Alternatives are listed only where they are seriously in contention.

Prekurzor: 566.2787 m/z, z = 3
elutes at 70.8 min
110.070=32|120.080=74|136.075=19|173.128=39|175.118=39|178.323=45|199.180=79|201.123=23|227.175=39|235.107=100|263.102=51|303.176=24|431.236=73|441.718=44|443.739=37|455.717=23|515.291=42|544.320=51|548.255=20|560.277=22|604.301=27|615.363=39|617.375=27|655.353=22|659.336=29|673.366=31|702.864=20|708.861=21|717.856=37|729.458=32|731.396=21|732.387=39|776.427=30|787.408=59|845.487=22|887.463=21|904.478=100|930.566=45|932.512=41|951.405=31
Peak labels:
y1 +R 175.118
y2 +Q 303.176
y3 +Q 431.236
y4 +L 544.320
y7(2+) +VNE(+23.96) 455.717
y10(2+) +SPL 604.301
y12(2+) +VQ 717.856
b2 +DF 263.102
b7 787.408
y11-H2O(2+) 659.336
y12-H2O(2+) 708.861
a2 235.107
parent-H2O(3+) 560.277
imm. F 120.080
Best hit: DFVQSPLVNELQQR with an aluminium ion in place of three protons (+23.958 Da); the site is not settled [90%]
Observed mass: 1695.814 Da

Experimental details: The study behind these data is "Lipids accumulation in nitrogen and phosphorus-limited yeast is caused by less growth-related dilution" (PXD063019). The study covers Yarrowia lipolytica and Rhodotorula toruloides. Proteins were digested with trypsin. Fragmentation mode: HCD.